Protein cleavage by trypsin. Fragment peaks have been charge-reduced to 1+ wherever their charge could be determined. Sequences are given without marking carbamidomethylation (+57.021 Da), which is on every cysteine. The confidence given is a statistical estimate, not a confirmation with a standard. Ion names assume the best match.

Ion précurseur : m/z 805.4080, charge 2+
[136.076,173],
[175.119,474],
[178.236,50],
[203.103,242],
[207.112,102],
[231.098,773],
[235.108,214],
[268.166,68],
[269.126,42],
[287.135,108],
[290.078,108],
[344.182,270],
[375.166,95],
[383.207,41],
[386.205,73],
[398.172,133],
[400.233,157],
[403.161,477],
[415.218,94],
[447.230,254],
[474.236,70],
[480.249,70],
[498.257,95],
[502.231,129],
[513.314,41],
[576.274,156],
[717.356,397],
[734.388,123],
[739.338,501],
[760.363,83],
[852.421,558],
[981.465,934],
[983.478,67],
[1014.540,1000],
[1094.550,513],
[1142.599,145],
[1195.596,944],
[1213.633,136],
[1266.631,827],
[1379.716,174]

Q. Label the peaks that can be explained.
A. {"y_1": 175.119, "y_4": 447.230, "y_5": 576.274, "y_6": 739.338, "y_7": 852.421, "y_8": 981.465, "y_9": 1094.550, "y_10": 1195.596, "y_11": 1266.631, "y_12": 1379.716, "b_2": 231.098, "b_3": 344.182, "b_4": 415.218, "b_5-H2O": 498.257, "a_2": 203.103, "imm. Y": 136.076}

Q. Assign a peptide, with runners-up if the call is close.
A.
- TEIATLELYEGQSR | 99%

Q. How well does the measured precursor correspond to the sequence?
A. Calculation gives m/z 805.4070, hence an error of +1.2 ppm.

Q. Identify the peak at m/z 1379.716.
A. The signal at m/z 1379.716 is annotated y_12: the last 12 residues (IATLELYEGQSR), charge 1+.

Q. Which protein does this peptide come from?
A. ER membrane protein complex subunit 1 (LOC113496338, A0A7E5VSR4, Trichoplusia ni), residues 723 to 736.